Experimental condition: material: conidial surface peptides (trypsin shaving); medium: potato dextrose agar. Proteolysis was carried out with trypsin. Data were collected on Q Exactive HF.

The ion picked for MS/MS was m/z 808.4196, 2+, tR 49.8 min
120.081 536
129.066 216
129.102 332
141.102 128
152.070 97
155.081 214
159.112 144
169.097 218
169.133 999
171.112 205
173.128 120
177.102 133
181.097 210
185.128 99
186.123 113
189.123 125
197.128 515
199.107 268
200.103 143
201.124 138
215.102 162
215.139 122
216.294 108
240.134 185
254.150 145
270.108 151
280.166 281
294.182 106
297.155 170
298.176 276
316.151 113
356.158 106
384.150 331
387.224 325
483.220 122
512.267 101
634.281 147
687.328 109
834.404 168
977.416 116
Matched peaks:
F immonium: 120.081
b2: 129.066
y2-H2O: 171.112
y2: 189.123
b3: 200.103
b4: 297.155
y4: 387.224
Shortlist:
* GAAPVTVDEKNFPTLG	50%